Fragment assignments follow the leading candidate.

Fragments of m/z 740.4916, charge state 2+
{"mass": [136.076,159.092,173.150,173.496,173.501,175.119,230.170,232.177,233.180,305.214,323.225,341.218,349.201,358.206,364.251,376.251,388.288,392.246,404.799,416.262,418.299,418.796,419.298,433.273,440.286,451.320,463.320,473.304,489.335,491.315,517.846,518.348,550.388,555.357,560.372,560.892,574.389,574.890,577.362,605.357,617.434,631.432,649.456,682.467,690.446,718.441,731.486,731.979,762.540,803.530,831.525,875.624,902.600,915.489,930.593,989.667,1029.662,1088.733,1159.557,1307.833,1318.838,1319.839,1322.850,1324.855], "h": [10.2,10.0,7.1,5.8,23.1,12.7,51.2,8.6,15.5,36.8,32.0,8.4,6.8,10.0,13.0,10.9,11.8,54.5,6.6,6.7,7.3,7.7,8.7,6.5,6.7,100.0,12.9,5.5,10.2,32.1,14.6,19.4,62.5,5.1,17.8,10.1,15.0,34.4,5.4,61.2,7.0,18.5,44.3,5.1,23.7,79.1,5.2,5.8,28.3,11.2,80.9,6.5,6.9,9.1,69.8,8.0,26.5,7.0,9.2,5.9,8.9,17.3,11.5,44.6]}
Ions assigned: 305.214 intact tag, 341.218 int. NLL, 364.251 a1+, 392.246 b1+, 440.286 int. VNLL, 451.320 y1+, 463.320 a2+, 473.304 b2-H2O+, 491.315 b2+, 550.388 y2+, 577.362 a3+, 605.357 b3+, 649.456 y3+, 690.446 a4+, 718.441 b4+, 731.486 precursor-H2O++, 731.979 precursor-NH3++, 762.540 y4+, 803.530 a5+, 831.525 b5+, 875.624 y5+, 902.600 a6+, 930.593 b6+, 989.667 y6+, 1029.662 b7+, 1088.733 y7+
Leading candidate: [TMTpro]-SVNLLVVK[TMTpro]
Match confidence: 99%
Modified residues: a TMTpro tag on the N-terminus and a TMTpro tag on K8; Formula: C56[13C]14H124N12[15N]4O17; Precursor mass error: +0.3 ppm; Cleavages seen: 7 of 7; Taxon: Rattus norvegicus; Neutral mass: 1478.969 Da; Residues whose order the peaks leave open: none

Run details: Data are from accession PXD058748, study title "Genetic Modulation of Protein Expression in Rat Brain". Sample: Rattus norvegicus. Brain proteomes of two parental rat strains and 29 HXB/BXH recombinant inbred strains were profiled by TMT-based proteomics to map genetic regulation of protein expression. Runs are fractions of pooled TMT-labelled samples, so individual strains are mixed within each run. Sample details: material: whole brain. The digestion used trypsin. Precursors were fragmented using HCD; instrument: Orbitrap Fusion.